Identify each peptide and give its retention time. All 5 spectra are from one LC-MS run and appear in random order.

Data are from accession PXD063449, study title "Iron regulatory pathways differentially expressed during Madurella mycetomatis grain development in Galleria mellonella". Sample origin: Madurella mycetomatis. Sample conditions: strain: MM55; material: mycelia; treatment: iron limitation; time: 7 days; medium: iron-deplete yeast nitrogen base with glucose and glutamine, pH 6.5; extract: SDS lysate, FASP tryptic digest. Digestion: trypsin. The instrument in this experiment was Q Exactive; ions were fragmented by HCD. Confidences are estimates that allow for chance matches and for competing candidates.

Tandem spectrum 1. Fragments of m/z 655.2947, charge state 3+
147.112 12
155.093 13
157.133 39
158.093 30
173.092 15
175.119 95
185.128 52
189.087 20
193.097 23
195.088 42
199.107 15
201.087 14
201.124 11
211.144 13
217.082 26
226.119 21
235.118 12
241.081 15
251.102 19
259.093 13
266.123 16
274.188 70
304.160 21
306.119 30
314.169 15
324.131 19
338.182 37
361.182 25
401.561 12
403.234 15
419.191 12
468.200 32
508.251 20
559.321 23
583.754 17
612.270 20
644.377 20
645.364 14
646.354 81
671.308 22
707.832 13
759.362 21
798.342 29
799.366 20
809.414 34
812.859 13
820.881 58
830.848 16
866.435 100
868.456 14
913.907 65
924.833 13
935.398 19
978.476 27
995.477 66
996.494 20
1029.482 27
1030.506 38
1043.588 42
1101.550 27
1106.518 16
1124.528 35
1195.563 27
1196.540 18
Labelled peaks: {"y1": 175.119, "y2": 304.160, "y3": 361.182, "y4": 508.251, "y5": 671.308, "y6": 799.366, "y8": 1029.482, "y11^2": 707.832, "y13^2": 820.881, "y15^2": 913.907, "b2": 195.088, "b3": 324.131, "b8": 935.398, "b8^2": 468.200, "b14^2": 830.848, "y1-NH3": 158.093, "b3-H2O": 306.119, "internal-PERND": 612.270}
Peptide: HGEPERNDMVQYFGER
Assignment confidence: very high
RT: 28.4 min

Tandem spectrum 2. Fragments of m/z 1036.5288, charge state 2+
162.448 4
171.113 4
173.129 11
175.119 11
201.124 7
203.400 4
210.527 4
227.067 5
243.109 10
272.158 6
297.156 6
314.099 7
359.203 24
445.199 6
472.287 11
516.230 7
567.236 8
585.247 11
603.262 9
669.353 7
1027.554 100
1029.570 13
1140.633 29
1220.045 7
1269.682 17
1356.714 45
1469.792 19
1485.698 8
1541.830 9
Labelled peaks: {"y1": 175.119, "y3": 359.203, "y4": 472.287, "y10": 1027.554, "y11": 1140.633, "y12": 1269.682, "y13": 1356.714, "y14": 1469.792, "b2": 201.124, "b6": 603.262, "b6-H2O": 585.247, "a2": 173.129, "internal-SAL": 272.158}
Peptide: SLEDSALSELPGSQSVLPSR
Assignment confidence: very high
RT: 65.4 min

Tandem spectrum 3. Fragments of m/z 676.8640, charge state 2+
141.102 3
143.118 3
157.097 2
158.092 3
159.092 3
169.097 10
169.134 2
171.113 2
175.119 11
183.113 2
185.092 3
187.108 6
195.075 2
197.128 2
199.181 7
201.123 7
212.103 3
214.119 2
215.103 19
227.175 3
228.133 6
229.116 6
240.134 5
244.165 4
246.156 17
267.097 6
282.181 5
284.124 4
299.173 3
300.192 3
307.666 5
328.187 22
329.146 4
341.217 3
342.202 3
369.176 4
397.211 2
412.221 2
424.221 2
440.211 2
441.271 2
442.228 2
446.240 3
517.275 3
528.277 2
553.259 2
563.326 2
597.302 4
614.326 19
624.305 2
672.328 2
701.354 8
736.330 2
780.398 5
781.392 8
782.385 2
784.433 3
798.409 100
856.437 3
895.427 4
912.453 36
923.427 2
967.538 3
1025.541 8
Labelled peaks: {"y1": 175.119, "y2": 246.156, "y4": 446.240, "y5": 517.275, "y6": 614.326, "y6^2": 307.666, "y7": 701.354, "y8": 798.409, "y9": 912.453, "y10": 1025.541, "b2": 215.103, "b3": 328.187, "b4": 441.271, "y1-NH3": 158.092, "y6-NH3": 597.302, "y8-H2O": 780.398, "y8-NH3": 781.392, "y9-NH3": 895.427, "a2": 187.108, "a3": 300.192, "internal-PA-CO": 141.102, "internal-PS-CO": 157.097, "internal-PA": 169.097, "internal-PS": 185.092, "internal-LL-CO": 199.181, "internal-NP": 212.103, "internal-LL": 227.175, "internal-LN": 228.133, "internal-PAA": 240.134, "internal-LLN": 341.217, "internal-DLL": 342.202, "internal-PAAE": 369.176, "internal-LNPS": 412.221, "internal-PSPAA": 424.221, "internal-PAAEA": 440.211, "internal-PSPAAE": 553.259}
Peptide: VDLLNPSPAAEAR
Assignment confidence: very high
RT: 40.1 min

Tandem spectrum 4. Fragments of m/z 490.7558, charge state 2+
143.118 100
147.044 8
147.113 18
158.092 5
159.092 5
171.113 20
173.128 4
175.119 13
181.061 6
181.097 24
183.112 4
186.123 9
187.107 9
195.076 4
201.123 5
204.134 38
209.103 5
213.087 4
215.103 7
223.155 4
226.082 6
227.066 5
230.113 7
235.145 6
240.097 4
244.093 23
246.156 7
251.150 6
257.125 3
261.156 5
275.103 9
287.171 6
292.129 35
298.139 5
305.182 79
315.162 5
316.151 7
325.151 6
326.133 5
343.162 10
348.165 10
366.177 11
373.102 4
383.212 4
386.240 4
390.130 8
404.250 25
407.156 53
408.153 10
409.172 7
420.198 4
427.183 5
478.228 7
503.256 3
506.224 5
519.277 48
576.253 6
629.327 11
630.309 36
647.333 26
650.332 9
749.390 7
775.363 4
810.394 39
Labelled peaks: {"y1": 147.113, "y2": 204.134, "y3": 305.182, "y4": 404.250, "y5": 519.277, "y6": 647.333, "y7": 810.394, "b2": 171.113, "y2-H2O": 186.123, "y2-NH3": 187.107, "y3-H2O": 287.171, "y4-H2O": 386.240, "y6-H2O": 629.327, "y6-NH3": 630.309, "a2": 143.118, "internal-VT-CO": 173.128, "internal-VT-H2O": 183.112, "internal-VT": 201.123, "internal-DV": 215.103, "internal-QD": 244.093, "internal-YQ": 292.129, "internal-DVT-H2O": 298.139, "internal-DVT": 316.151, "internal-QDV": 343.162, "internal-YQD": 407.156, "internal-VYQD": 506.224}
Peptide: AVYQDVTGK
Assignment confidence: very high
RT: 21.6 min

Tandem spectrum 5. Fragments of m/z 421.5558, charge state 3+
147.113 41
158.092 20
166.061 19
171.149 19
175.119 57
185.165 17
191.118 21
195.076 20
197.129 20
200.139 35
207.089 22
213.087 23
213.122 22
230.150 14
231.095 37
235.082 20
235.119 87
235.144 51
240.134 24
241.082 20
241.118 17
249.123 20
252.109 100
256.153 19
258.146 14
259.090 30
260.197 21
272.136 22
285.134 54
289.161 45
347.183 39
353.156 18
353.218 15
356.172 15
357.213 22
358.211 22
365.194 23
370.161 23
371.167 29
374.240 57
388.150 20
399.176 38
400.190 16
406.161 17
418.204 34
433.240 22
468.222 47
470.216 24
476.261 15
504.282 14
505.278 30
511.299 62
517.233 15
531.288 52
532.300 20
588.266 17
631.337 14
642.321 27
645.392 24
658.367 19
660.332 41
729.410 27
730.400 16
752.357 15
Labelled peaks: {"y1": 147.113, "y2": 260.197, "y3": 374.240, "y4": 511.299, "y4^2": 256.153, "y5": 658.367, "y6": 729.410, "b2": 258.146, "b6": 752.357, "y3-NH3": 357.213, "b2-H2O": 240.134, "b2-NH3": 241.118, "b3-NH3": 370.161, "b4-NH3": 517.233, "b5-NH3": 588.266, "a2": 230.150, "internal-AFH": 356.172, "internal-HNL": 365.194, "internal-EEF-H2O": 388.150, "internal-FHN": 399.176, "internal-EEF": 406.161, "internal-AFHN": 470.216}
Peptide: KEEFAFHNLK
Assignment confidence: very high
RT: 22.8 min